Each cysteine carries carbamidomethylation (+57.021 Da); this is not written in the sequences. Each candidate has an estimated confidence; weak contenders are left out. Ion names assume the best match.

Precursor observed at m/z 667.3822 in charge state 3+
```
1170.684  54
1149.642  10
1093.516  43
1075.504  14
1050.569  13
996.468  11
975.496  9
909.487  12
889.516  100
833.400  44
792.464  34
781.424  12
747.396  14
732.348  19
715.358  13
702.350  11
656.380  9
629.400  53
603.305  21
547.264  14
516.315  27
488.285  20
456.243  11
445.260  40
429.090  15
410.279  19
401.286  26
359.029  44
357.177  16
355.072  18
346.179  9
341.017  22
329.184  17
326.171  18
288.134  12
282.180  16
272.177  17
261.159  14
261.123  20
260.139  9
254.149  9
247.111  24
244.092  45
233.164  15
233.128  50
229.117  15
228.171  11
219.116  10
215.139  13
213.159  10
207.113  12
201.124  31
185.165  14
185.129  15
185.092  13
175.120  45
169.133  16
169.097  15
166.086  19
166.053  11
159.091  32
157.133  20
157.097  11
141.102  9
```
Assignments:
- y1, 175.120
- y3, 401.286
- y4, 516.315
- y5, 629.400
- y6, 792.464
- y7, 889.516
- y7^2, 445.260
- y10, 1170.684
- b3, 244.092
- b4, 357.177
- b5, 456.243
- b7, 702.350
- b9-H2O, 909.487
- a4, 329.184
- internal PAL, 282.180
- internal VM[+15.9949]V, 346.179
- internal KPAL, 410.279
Putative peptide: GADIVM[+15.9949]VKPALPYLDIIR
Conf.: 99%
Formula: C92H154N22O25S
Intensity explained: 39%
Cleavages seen: 11 of 17
Stretches of unproven order: G1-D3, M6-V7, P9-L11

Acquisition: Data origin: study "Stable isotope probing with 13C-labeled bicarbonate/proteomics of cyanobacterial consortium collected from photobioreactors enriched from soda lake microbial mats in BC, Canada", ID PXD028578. Sample origin: Phormidium sp. OSCR. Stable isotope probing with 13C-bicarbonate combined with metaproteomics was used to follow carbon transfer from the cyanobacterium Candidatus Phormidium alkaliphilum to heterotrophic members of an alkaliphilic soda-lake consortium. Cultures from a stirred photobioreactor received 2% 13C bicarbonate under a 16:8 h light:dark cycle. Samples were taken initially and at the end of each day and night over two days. Sample conditions: material: cell pellet; treatment: 13C-bicarbonate (2% 13C); setting: stirred photobioreactor, 16:8 h light:dark. Digestion: trypsin. Acquired on Q Exactive with HCD.